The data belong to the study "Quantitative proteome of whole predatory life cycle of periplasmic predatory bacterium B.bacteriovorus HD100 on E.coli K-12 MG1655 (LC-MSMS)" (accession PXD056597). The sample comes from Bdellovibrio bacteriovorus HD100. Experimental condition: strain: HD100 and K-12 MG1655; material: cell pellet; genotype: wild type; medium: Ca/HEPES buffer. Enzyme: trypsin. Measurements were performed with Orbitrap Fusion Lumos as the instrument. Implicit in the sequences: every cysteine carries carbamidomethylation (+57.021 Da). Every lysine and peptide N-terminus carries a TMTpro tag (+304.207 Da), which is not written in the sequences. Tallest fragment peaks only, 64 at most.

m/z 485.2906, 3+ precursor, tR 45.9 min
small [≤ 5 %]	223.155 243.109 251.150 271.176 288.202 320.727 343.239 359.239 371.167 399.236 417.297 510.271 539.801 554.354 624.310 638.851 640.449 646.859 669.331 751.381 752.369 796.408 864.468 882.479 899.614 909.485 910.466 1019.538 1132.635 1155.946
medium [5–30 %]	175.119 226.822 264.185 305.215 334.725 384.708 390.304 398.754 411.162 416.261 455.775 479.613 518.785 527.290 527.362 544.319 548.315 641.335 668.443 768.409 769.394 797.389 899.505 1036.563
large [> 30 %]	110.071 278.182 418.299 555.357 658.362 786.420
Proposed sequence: LHIQNQGALR
Posterior probability: 0.99
Molecular formula: C57[13C]7H109N19[15N]2O17 | Error: +1.0 ppm | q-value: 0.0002 | Protein match: Iron-sulfur cluster-binding protein (Bd2614, Q6MK02) | Position in protein: 378-387 | Neutral mass: 1452.850 Da
Ions assigned:
110.071: imm(H)
175.119: y1
223.155: internal HI-CO
243.109: internal QN
251.150: internal HI
271.176: y2-NH3
278.182: b2^2+
288.202: y2
305.215: intact tag
334.725: b3^2+
359.239: y3
371.167: internal QNQ
390.304: a1
398.754: b4^2+
399.236: y4-NH3
416.261: y4
418.299: b1
455.775: b5^2+
479.613: p-NH3^3+
510.271: y9-NH3^2+
518.785: y9^2+
527.290: y5-NH3
527.362: a2
539.801: b7-NH3^2+
544.319: y5
548.315: b7^2+
555.357: b2
640.449: a3
641.335: y6-NH3
658.362: y6
668.443: b3
769.394: y7-NH3
786.420: y7
882.479: y8-NH3
899.505: y8
1019.538: y9-NH3
1036.563: y9